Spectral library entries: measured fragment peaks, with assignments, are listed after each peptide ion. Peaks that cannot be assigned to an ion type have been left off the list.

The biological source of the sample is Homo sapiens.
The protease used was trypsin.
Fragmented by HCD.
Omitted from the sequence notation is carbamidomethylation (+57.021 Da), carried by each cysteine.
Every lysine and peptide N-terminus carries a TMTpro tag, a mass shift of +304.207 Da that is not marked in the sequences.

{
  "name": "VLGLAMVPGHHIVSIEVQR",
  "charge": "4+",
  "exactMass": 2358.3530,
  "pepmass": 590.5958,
  "ions": [[110.071, 71, "imm. H"], [175.090, 9, "internal-AM-CO"], [175.119, 17, "y1+"], [203.084, 11, "internal-AM"], [223.155, 10, "internal-HI-CO"], [247.130, 4, "internal-HH-CO"], [251.150, 9, "internal-HI"], [275.124, 8, "internal-HH"], [286.151, 6, "y2-NH3+"], [292.140, 26, "internal-PGH"], [305.215, 8, "whole tag"], [376.289, 13, "a1+"], [402.245, 13, "y3+"], [404.283, 37, "b1+"], [429.199, 23, "internal-PGHH"], [517.367, 18, "b2+"], [531.287, 11, "y4+"], [540.810, 10, "y9++"], [541.312, 10, "y9++ isotope"], [542.281, 14, "internal-PGHHI"], [574.388, 100, "b3+"], [609.339, 9, "y10++"], [609.841, 12, "y10++ isotope"], [641.349, 7, "internal-PGHHIV"], [644.368, 6, "y5+"], [659.477, 12, "a4+"], [677.371, 10, "y12-H2O++"], [677.872, 14, "y12-H2O++ isotope"], [686.376, 34, "y12++"], [686.877, 50, "y12++ isotope"], [687.472, 61, "b4+"], [731.402, 35, "y6+"], [735.908, 5, "y13++"], [736.411, 9, "y13++ isotope"], [758.509, 77, "b5+"], [830.470, 60, "y7+"], [889.550, 19, "b6+"], [943.554, 49, "y8+"], [1080.613, 35, "y9+"], [1081.615, 37, "y9+ isotope"], [1371.747, 5, "y12+"]]
}
Conf.: 99%

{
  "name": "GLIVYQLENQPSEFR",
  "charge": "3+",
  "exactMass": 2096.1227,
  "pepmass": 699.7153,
  "ions": [[120.081, 3, "imm. F"], [136.075, 100, "imm. Y"], [158.092, 3, "y1-NH3+"], [175.119, 12, "y1+"], [215.139, 2, "internal-LE-CO"], [225.123, 2, "internal-LE-H2O"], [235.144, 5, "internal-VY-CO"], [243.108, 4, "internal-NQ"], [243.133, 3, "internal-LE"], [263.139, 3, "internal-VY"], [292.128, 17, "internal-YQ"], [296.124, 3, "internal-PSE-H2O"], [305.160, 4, "y2-NH3+"], [314.134, 4, "internal-PSE"], [318.160, 2, "y5++"], [322.187, 19, "y2+"], [362.237, 8, "b1+"], [447.326, 6, "a2+"], [461.201, 2, "internal-PSEF"], [475.320, 41, "b2+"], [538.262, 4, "y4+"], [560.409, 8, "a3+"], [588.404, 81, "b3+"], [617.301, 2, "y5-H2O+"], [618.286, 7, "y5-NH3+"], [635.312, 39, "y5+"], [659.478, 4, "a4+"], [687.472, 84, "b4+"], [745.362, 2, "y6-H2O+"], [746.347, 4, "y6-NH3+"], [763.372, 7, "y6+"], [822.539, 2, "a5+"], [850.534, 15, "b5+"], [860.385, 4, "y7-NH3+"], [877.413, 18, "y7+"], [978.593, 9, "b6+"], [988.443, 3, "y8-H2O+"], [989.436, 6, "y8-NH3+"], [1006.455, 15, "y8+"], [1007.458, 18, "y8+ isotope"], [1102.520, 2, "y9-NH3+"], [1119.539, 12, "y9+"], [1120.541, 15, "y9+ isotope"], [1230.578, 4, "y10-NH3+"], [1231.573, 4, "y10-NH3+ isotope"], [1247.590, 3, "y10+"], [1410.655, 2, "y11+"]]
}
Conf.: 99%

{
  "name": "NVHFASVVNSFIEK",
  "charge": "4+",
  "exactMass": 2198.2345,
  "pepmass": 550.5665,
  "ions": [[110.071, 15, "imm. H"], [120.081, 100, "imm. F"], [305.215, 7, "whole tag"], [328.196, 18, "b3++"], [401.730, 15, "b4++"], [437.249, 21, "b5++"], [451.320, 36, "y1+"], [471.759, 34, "b6-H2O++"], [480.764, 24, "b6++"], [518.325, 8, "b2+"], [530.298, 6, "b7++"], [562.352, 5, "y2-H2O+"], [579.832, 8, "b8++"], [580.367, 26, "y2+"], [636.852, 5, "b9++"], [655.384, 7, "b3+"], [693.448, 9, "y3+"], [866.460, 20, "b13-NH3++"]]
}
Conf.: 99%